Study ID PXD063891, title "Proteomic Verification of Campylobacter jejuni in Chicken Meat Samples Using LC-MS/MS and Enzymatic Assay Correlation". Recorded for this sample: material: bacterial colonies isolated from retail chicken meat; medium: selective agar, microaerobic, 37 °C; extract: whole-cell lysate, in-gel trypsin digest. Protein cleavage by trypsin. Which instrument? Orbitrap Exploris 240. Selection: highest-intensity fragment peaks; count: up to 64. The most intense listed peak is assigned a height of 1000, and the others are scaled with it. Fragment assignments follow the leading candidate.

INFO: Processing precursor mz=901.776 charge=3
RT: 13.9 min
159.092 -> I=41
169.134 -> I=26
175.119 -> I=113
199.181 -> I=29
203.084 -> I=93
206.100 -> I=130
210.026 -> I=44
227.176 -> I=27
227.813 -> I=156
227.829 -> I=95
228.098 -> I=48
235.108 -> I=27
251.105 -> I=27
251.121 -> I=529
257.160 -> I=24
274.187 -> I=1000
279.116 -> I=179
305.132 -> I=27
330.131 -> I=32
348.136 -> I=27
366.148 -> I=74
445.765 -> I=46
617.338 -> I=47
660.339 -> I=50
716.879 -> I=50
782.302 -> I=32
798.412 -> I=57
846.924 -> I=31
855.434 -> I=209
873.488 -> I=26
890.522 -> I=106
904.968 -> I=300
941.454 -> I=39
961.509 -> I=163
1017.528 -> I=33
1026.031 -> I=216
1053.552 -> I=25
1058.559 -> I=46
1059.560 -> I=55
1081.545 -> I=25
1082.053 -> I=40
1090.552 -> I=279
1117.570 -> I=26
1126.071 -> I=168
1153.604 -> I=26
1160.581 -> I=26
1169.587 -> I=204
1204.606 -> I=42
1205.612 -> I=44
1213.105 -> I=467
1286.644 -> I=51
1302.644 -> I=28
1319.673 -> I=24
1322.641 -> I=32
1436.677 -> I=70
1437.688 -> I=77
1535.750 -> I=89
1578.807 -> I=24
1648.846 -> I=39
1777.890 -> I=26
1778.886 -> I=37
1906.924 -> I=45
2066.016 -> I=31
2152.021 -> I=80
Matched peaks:
* 175.12 = y1+
* 235.11 = internal FS
* 251.12 = a2+
* 257.16 = y2-NH3+
* 274.19 = y2+
* 279.12 = b2+
* 330.13 = internal AEE
* 348.14 = b3-H2O+
* 366.15 = b3+
* 445.77 = y7++
* 617.34 = y5-H2O+
* 660.34 = y11++
* 716.88 = y12++
* 782.30 = b7+
* 798.41 = y13++
* 846.92 = y14-NH3++
* 855.43 = y14++
* 873.49 = y7-NH3+
* 890.52 = y7+
* 904.97 = y15++
* 961.51 = y16++
* 1026.03 = y17++
* 1081.55 = y18-H2O++
* 1082.05 = y18-H2O++ M+1
* 1090.55 = y18++
* 1126.07 = y19++
* 1160.58 = y20-H2O++
* 1169.59 = y20++
* 1213.11 = y21++
* 1286.64 = y22++
* 1302.64 = y11-NH3+
* 1319.67 = y11+
Sequence: MFSSAEELVNYIAENDVRFVDVR - near certain
Mods: none; Elemental formula: C119H183N31O39S; Monoisotopic mass: 2702.3010 Da; Explained intensity: 74%; Backbone bonds with an ion: 15 of 22; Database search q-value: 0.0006; Measured neutral mass: 2702.306 Da